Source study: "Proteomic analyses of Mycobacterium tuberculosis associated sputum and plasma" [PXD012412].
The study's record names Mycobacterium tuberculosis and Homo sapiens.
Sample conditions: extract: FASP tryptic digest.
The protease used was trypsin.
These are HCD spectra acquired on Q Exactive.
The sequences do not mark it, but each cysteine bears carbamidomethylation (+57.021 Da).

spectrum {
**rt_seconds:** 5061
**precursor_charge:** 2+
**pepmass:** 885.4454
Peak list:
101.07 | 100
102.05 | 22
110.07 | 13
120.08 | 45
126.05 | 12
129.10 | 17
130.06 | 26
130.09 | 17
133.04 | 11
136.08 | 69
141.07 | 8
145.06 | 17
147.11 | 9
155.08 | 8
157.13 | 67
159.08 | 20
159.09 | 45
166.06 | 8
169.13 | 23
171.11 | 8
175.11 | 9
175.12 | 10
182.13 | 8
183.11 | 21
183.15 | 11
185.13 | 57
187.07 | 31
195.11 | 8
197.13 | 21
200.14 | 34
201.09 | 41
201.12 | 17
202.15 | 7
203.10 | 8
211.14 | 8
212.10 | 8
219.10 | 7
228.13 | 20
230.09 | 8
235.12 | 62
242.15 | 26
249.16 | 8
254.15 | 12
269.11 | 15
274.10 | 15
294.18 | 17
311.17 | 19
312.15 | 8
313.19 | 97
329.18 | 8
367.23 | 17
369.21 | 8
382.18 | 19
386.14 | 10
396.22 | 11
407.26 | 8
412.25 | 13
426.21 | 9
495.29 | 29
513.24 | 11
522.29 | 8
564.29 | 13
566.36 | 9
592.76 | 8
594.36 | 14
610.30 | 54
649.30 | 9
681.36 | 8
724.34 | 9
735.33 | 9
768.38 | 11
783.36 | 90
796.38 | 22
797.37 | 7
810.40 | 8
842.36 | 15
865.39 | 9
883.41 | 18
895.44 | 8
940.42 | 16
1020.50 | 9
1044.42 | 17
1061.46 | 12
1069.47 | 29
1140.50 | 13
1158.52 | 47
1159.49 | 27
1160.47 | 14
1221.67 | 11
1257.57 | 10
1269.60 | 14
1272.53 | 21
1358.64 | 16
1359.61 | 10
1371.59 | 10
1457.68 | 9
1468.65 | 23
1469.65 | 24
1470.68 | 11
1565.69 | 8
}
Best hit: ALQVTVPHFLDWSGEA (confident)
PTMs: none | Chemical formula: C82H120N20O24 | Calculated monoisotopic mass: 1768.8784 Da | Bond coverage: 7 of 15 | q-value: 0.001 | Source protein: BPI fold-containing family B member 2 (BPIFB2, Q8N4F0) | Location: 48-63 | Protein's organism: Homo sapiens | Measured neutral mass: 1768.876 Da | Specificity: one end was not made by the enzyme
Fragment ions:
imm. Q: 101.07
b3: 313.19
a2: 157.13
b2: 185.13
internal PHFLD: 610.30
y10: 1158.52
imm. W: 159.09
imm. F: 120.08
y2-H2O: 201.09
b5-H2O: 495.29
imm. E: 102.05
internal PHF: 382.18
internal QVT-H2O: 311.17
y12: 1358.64
internal SGE: 274.10
b6-H2O: 594.36
b4: 412.25
y10-H2O: 1140.50
imm. H: 110.07
y9: 1061.46
b11: 1221.67
internal QVT: 329.18
y2: 219.10